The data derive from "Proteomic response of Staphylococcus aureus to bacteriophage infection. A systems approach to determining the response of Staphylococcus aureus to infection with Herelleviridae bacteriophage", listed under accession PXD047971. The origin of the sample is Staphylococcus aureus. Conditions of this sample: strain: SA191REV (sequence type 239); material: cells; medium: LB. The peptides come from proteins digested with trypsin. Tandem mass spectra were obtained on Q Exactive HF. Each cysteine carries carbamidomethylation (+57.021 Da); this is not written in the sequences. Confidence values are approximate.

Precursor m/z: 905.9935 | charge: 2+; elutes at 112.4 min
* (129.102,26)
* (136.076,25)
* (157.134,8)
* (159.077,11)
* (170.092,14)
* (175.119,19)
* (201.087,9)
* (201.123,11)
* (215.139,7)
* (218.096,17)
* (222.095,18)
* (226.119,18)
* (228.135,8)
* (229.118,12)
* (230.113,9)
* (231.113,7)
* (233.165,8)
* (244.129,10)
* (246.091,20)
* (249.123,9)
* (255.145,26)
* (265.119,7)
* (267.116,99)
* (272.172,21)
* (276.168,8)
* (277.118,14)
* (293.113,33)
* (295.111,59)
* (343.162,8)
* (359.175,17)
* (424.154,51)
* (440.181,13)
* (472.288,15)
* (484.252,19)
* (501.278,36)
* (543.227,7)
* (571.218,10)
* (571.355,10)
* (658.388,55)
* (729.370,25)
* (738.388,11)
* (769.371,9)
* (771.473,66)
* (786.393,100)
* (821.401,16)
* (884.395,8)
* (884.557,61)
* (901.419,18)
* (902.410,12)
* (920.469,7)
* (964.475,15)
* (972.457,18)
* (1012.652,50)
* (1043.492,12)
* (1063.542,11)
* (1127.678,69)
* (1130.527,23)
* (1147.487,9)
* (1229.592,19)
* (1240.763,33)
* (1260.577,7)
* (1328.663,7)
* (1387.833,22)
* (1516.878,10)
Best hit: MYEFLDKLISVSLPR, secure, 99%
Calculated mass: 1809.9699 Da
Mass error: +1.4 ppm
Explained intensity: 58%
Backbone bonds with an ion: 12 of 14
Source protein: Large ribosomal subunit protein uL5 (rplE, Q99S33)
Observed mass: 1809.972 Da
Identified fragments:
136.076 → immonium Y
175.119 → y1
201.123 → int IS
229.118 → int LD
244.129 → int DK
249.123 → int EF-CO
255.145 → y2-NH3
265.119 → int YE-CO
267.116 → a2
272.172 → y2
277.118 → int EF
293.113 → int YE
295.111 → b2
424.154 → b3
440.181 → int YEF
472.288 → y4
543.227 → a4
571.218 → b4
571.355 → y5
658.388 → y6
771.473 → y7
884.557 → y8
1012.652 → y9
1127.678 → y10
1240.763 → y11
1387.833 → y12
1516.878 → y13